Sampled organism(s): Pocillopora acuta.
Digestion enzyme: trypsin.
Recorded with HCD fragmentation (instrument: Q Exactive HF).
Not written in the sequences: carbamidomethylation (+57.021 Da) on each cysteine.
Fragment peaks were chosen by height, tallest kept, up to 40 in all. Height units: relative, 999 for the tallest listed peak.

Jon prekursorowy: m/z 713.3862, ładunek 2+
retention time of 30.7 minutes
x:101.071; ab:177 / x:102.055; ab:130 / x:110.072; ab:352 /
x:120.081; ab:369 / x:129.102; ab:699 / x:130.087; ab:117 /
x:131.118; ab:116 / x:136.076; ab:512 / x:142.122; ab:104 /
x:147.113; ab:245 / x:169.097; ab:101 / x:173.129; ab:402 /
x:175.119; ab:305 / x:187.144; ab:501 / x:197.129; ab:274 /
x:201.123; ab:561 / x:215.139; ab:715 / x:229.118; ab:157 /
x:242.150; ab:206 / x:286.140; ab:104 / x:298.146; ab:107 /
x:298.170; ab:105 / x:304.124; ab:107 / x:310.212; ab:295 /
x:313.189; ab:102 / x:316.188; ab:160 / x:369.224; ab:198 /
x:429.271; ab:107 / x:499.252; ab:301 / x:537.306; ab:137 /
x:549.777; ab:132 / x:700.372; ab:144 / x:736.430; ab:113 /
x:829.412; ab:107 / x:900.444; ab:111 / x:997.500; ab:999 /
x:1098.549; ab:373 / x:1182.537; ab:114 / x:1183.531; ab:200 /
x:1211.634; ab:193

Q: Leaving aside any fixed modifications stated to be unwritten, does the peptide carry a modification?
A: None.

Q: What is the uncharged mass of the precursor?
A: The value is 1424.758 Da, the product of (m/z − 1.00728) and 2.

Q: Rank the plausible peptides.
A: ITITPAEYFKDK
Probability correct: 99%

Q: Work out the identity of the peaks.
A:
y8	997.50
b2	215.14
y1-18	129.10
Imm-Y	136.08
a2	187.14
y9	1098.55
Imm-F	120.08
y8^2	499.25
b3-18	310.21
b2-18	197.13
y1	147.11
y10	1211.63
internal-TIT	316.19
y5	700.37
y4	537.31
y9^2	549.78
Imm-E	102.06
y1-17	130.09
y7	900.44
y6	829.41
b4	429.27
internal-PA	169.10

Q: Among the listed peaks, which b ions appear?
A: b2 and b4.

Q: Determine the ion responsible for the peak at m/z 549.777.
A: The peak at m/z 549.777 is y9^2: the last 9 residues (TPAEYFKDK), charge 2+.

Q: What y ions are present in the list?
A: y1, y4, y5, y6, y7, y8, y9 and y10.

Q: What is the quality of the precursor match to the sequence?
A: By calculation the m/z is 713.3848, which means an error of +1.9 ppm.